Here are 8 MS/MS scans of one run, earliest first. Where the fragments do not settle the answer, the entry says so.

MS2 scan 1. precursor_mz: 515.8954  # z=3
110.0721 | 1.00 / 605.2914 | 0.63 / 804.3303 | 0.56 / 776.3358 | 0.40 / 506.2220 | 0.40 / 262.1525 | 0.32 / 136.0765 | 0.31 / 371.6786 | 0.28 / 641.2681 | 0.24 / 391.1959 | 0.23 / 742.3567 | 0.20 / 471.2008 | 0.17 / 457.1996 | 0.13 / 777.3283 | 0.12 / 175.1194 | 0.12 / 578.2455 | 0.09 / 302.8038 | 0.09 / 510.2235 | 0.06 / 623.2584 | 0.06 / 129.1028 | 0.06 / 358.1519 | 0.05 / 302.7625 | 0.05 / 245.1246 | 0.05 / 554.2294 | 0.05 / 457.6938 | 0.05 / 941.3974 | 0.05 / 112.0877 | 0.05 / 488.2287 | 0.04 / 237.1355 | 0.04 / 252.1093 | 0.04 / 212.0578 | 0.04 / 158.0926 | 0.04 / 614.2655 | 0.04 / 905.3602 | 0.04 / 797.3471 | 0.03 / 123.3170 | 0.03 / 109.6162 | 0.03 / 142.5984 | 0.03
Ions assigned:
175.12: y(1)
262.15: y(2)
391.20: y(3)
506.22: y(4)
605.29: y(5)
742.36: y(6)
371.68: y(6)++
554.23: b(5)
641.27: b(6)
804.33: b(7)
941.40: b(8)
471.20: b(8)++
578.25: b(10)++
158.09: y(1)-NH3
245.12: y(2)-NH3
623.26: b(6)-H2O
776.34: a(7)
510.22: prec-NH3+++
237.14: internal HV
110.07: Imm-H
112.09: Imm-R-NH3
136.08: Imm-Y
Rank 1: NRD(-18.01)EGSYHVDESR
How sure: 55%
Could also be: NRDE(-18.01)GSYHVDESR - 30%
Same sequence; the site is what is uncertain.

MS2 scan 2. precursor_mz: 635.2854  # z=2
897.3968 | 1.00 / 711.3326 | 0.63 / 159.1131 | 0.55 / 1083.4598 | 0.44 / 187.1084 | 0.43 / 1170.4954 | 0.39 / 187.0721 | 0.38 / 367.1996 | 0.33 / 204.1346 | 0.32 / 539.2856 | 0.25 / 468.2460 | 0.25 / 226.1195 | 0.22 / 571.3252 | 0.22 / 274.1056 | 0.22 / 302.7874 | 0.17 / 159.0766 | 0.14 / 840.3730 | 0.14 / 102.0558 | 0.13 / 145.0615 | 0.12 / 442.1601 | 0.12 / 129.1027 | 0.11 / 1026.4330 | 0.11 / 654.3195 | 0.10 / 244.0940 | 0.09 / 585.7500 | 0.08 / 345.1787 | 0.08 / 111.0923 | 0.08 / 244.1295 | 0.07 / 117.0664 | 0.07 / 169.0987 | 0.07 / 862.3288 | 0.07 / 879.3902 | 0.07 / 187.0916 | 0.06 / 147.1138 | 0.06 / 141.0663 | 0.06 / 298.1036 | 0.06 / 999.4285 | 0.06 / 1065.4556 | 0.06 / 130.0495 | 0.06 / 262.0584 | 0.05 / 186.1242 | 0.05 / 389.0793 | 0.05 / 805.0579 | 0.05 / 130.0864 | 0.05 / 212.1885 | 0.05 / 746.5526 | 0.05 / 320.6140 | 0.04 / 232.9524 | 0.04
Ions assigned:
147.11: y(1)
204.13: y(2)
367.20: y(3)
468.25: y(4)
539.29: y(5)
711.33: y(7)
840.37: y(8)
897.40: y(9)
1026.43: y(10)
1083.46: y(11)
1170.50: y(12)
585.75: y(12)++
187.11: b(2)
244.13: b(3)
129.10: y(1)-H2O
130.09: y(1)-NH3
186.12: y(2)-H2O
879.39: y(9)-H2O
1065.46: y(11)-H2O
169.10: b(2)-H2O
226.12: b(3)-H2O
159.11: a(2)
117.07: internal SG-CO
145.06: internal SG
159.08: internal GE-CO
187.07: internal GE
244.09: internal GEG
274.11: internal SGE
102.06: Imm-E
Rank 1: VSGEGEGDATYGK
How sure: 99%
PTMs: none
Specificity: one end was not made by the enzyme
Order not shown by the fragments: G7-D8

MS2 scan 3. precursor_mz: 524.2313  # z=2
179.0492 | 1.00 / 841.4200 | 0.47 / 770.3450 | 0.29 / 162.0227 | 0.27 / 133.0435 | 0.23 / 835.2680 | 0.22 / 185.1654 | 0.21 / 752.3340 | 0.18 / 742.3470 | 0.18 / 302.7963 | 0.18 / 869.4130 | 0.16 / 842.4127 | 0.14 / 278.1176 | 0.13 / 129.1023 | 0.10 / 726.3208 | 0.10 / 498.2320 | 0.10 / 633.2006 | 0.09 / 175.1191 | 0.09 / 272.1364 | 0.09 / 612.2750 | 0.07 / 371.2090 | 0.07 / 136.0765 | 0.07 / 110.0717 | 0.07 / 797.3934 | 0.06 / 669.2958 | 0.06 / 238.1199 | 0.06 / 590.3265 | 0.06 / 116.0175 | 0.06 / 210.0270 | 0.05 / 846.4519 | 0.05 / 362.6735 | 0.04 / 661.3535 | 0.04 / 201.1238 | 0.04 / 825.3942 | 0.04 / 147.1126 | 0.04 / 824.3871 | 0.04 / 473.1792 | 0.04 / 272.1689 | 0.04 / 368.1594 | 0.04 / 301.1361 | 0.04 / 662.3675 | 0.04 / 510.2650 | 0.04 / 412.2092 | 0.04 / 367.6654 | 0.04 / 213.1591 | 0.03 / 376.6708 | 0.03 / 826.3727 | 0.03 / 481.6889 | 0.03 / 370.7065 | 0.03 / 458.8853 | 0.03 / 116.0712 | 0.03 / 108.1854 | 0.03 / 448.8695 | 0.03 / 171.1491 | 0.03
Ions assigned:
179.05: y(1)
278.12: y(2)
272.14: b(2)
498.23: b(4)
612.28: b(5)
669.30: b(6)
770.35: b(7)
869.41: b(8)
752.33: b(7)-H2O
376.67: b(7)-H2O++
742.35: a(7)
841.42: a(8)
133.04: Imm-C(cam)
Rank 1: (+27.99)-SRPENGTVC(+57.02)
How sure: 65%
Could also be: S(+27.99)RPENGTVC(+57.02) - 15%
Same sequence; the site is what is uncertain.

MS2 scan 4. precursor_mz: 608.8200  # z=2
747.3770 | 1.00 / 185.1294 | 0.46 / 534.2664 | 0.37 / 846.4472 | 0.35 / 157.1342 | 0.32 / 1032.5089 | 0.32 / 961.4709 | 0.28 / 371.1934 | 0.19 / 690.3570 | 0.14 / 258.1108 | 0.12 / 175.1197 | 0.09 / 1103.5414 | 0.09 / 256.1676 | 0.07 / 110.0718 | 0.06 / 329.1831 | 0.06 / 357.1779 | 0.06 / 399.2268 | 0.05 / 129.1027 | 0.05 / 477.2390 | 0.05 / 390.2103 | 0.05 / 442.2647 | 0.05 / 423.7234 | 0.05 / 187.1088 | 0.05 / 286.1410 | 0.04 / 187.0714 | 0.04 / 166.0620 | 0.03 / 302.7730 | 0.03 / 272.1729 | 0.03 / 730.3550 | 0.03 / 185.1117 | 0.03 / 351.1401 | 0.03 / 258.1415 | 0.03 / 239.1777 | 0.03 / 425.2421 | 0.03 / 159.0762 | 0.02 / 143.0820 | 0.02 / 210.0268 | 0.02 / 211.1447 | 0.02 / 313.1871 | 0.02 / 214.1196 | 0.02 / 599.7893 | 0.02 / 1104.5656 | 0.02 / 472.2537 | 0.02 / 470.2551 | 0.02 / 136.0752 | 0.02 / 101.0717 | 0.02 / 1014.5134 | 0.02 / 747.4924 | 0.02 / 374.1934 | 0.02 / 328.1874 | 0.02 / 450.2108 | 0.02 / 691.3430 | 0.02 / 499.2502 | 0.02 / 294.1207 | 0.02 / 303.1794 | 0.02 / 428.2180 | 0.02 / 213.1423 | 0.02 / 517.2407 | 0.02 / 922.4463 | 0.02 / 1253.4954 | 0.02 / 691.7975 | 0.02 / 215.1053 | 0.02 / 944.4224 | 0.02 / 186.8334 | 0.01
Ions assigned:
175.12: y(1)
303.18: y(2)
390.21: y(3)
477.24: y(4)
534.27: y(5)
690.36: y(6)
747.38: y(7)
374.19: y(7)++
846.45: y(8)
423.72: y(8)++
961.47: y(9)
1032.51: y(10)
1103.54: y(11)
185.13: b(2)
256.17: b(3)
371.19: b(4)
470.26: b(5)
517.24: y(5)-NH3
730.36: y(7)-NH3
1014.51: y(10)-H2O
157.13: a(2)
442.26: a(5)
143.08: internal AA
159.08: internal AD-CO
187.07: internal AD
187.11: internal DV-CO
214.12: internal GK(+27.99)
215.11: internal DV
258.11: internal AAD
286.14: internal ADV
313.19: internal VGK(+27.99)
357.18: internal AADV
428.22: internal DVGK(+27.99)
101.07: Imm-Q
Rank 1: LAADVGK(+27.99)GSSQR
How sure: 90%
PTMs: formylation on K7
Order not shown by the fragments: none

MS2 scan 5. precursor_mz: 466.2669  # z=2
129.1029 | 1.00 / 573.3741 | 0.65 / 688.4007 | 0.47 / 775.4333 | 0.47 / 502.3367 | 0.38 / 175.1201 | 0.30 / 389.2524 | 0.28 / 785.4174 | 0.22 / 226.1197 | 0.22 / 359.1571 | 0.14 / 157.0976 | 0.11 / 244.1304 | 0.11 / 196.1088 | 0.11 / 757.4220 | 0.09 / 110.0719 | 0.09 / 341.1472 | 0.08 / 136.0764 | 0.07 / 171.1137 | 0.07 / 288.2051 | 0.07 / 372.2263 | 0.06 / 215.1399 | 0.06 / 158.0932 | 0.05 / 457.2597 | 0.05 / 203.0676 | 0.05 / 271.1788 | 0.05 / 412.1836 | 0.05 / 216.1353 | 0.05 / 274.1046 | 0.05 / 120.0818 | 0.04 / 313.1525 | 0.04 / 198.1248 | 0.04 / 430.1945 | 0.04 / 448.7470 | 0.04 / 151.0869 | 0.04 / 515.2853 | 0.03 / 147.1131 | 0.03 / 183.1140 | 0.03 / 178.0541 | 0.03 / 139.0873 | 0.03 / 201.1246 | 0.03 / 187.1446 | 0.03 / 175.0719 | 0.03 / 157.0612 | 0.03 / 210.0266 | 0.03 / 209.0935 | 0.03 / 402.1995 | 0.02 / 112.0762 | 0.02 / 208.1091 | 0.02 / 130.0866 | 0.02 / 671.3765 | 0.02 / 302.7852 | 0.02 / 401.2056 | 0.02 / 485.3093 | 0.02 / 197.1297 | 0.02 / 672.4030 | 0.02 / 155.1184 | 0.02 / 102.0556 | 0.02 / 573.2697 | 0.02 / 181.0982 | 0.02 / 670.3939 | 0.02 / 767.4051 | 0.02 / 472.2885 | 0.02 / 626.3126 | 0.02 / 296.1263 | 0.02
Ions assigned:
175.12: y(1)
288.21: y(2)
389.25: y(3)
502.34: y(4)
573.37: y(5)
688.40: y(6)
775.43: y(7)
157.10: b(1)
244.13: b(2)
359.16: b(3)
430.19: b(4)
158.09: y(1)-NH3
271.18: y(2)-NH3
372.23: y(3)-NH3
485.31: y(4)-NH3
670.39: y(6)-H2O
671.38: y(6)-NH3
226.12: b(2)-H2O
341.15: b(3)-H2O
412.18: b(4)-H2O
626.31: b(6)-H2O
129.10: a(1)
216.14: a(2)
402.20: a(4)
457.26: prec-H2O++
175.07: internal SD-CO
187.14: internal LT-CO
197.13: internal LT-H2O
203.07: internal SD
215.14: internal LT
274.10: internal SDA
401.21: internal DALT
Rank 1: (+27.99)-KSDALTLR
How sure: 85%
Could also be: K(+27.99)SDALTLR - 5%
Same sequence; the site is what is uncertain.
PTMs: formylation on the N-terminus
Order not shown by the fragments: none

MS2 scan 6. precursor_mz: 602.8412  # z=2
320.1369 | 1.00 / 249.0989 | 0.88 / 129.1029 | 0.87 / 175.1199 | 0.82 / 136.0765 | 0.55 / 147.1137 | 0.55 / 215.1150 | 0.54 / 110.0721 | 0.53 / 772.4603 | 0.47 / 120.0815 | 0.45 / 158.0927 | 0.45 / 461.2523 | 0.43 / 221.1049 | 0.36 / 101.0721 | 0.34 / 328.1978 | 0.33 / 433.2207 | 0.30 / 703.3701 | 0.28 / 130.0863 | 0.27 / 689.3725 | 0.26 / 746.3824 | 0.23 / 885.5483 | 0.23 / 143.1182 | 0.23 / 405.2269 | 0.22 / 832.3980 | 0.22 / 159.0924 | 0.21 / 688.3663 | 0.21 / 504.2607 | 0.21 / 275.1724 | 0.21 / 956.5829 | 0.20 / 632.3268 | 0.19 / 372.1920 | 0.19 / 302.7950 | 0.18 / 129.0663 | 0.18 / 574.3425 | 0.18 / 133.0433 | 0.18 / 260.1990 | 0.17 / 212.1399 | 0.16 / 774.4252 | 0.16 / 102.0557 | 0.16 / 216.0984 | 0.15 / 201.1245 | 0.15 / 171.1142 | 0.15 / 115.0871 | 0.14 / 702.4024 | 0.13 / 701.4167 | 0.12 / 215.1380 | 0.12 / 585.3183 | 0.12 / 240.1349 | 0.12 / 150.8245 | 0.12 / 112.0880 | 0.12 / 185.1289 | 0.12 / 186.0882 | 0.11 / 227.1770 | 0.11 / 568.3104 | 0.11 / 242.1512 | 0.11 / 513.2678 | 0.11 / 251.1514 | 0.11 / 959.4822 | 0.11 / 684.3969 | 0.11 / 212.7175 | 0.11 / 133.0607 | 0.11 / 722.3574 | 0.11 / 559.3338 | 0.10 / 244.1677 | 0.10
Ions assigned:
147.11: y(1)
260.20: y(2)
701.42: y(6)
772.46: y(7)
885.55: y(8)
956.58: y(9)
249.10: b(2)
320.14: b(3)
433.22: b(4)
504.26: b(5)
632.33: b(6)
832.40: b(8)
129.10: y(1)-H2O
130.09: y(1)-NH3
684.40: y(6)-NH3
221.10: a(2)
405.23: a(4)
101.07: Imm-Q
102.06: Imm-E
110.07: Imm-H
Rank 1: (-18.01)-EHALAQAELLK
How sure: 75%

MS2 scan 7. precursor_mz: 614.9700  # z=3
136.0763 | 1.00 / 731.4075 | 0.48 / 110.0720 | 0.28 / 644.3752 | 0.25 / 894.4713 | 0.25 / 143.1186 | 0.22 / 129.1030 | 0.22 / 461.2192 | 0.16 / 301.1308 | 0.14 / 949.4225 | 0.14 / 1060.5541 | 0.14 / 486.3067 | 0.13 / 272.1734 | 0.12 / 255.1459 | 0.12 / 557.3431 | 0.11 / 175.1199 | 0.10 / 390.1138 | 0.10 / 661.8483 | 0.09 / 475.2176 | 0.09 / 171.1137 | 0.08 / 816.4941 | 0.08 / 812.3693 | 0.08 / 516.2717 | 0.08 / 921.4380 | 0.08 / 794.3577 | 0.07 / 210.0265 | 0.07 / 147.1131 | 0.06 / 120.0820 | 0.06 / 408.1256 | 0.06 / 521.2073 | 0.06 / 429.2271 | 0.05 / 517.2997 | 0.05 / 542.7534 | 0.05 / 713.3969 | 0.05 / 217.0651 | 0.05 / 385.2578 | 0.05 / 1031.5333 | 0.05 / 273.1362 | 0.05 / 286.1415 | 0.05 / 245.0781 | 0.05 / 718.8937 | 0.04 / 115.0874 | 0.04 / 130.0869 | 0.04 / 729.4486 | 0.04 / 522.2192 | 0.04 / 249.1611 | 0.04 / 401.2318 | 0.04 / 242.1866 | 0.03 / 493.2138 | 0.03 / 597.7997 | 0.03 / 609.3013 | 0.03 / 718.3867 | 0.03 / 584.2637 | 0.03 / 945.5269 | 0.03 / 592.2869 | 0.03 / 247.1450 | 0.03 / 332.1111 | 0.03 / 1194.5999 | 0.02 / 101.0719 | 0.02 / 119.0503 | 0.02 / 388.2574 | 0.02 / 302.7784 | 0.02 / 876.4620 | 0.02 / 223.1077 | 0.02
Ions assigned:
175.12: y(1)
272.17: y(2)
385.26: y(3)
486.31: y(4)
557.34: y(5)
644.38: y(6)
731.41: y(7)
894.47: y(8)
1031.53: y(9)
516.27: y(9)++
1194.60: y(10)
597.80: y(10)++
661.85: y(11)++
718.39: y(12)++
408.13: b(3)
521.21: b(4)
812.37: b(6)
949.42: b(7)
475.22: b(7)++
255.15: y(2)-NH3
713.40: y(7)-H2O
876.46: y(8)-H2O
390.11: b(3)-H2O
794.36: b(6)-H2O
217.07: a(2)
493.21: a(4)
921.44: a(7)
242.19: internal IK
273.14: internal YH-CO
301.13: internal YH
429.23: internal KYH
592.29: internal KYHY
110.07: Imm-H
136.08: Imm-Y
718.89: y(12)++ isotope
Rank 1: C(+39.99)TYIKYHYSSATIPR
How sure: 70%

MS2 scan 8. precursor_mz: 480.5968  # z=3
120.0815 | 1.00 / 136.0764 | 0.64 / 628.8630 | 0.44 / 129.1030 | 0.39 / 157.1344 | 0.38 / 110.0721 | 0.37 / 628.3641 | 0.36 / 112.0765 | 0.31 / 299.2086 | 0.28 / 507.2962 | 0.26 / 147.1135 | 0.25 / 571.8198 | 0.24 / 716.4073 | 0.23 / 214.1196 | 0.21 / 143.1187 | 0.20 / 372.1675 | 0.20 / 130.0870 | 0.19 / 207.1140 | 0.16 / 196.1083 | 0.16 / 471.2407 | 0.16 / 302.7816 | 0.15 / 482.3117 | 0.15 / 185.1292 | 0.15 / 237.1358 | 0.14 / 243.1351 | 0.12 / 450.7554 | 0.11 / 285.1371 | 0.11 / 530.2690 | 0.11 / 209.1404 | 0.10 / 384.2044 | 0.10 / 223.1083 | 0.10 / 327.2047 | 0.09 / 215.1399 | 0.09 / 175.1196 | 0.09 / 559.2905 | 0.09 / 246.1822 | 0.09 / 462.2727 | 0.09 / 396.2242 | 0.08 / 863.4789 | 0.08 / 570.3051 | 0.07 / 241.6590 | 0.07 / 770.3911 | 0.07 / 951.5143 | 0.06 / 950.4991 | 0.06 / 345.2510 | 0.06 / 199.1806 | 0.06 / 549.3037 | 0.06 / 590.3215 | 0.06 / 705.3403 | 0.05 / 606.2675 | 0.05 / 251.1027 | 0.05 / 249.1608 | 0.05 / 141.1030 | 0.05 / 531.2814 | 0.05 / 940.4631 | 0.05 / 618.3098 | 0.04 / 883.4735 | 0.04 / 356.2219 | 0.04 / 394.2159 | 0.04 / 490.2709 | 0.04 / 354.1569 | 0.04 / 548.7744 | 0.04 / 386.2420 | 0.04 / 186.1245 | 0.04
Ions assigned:
147.11: y(1)
246.18: y(2)
345.25: y(3)
482.31: y(4)
241.66: y(4)++
716.41: y(6)
863.48: y(7)
214.12: b(2)
327.20: b(3)
490.27: b(4)
130.09: y(1)-NH3
548.77: y(9)-NH3++
196.11: b(2)-H2O
559.29: b(5)-H2O
940.46: b(8)-H2O
129.10: a(1)
186.12: a(2)
299.21: a(3)
462.27: a(4)
209.14: internal HV-CO
223.11: internal YS-CO
237.14: internal HV
251.10: internal YS
285.14: internal FH
354.16: internal SFH-H2O
372.17: internal SFH
384.20: internal FHV
471.24: internal SFHV
110.07: Imm-H
120.08: Imm-F
136.08: Imm-Y
Rank 1: (+27.99)-KGIYSFSFHVVK
How sure: 50%
Could also be: K(+27.99)GIYSFSFHVVK - 35%
Same sequence; the site is what is uncertain.

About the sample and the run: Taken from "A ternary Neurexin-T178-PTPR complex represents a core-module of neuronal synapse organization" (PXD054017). Species in the dataset: Mus musculus and Rattus norvegicus. Proteins were proteolysed with trypsin. Fragmentation by HCD.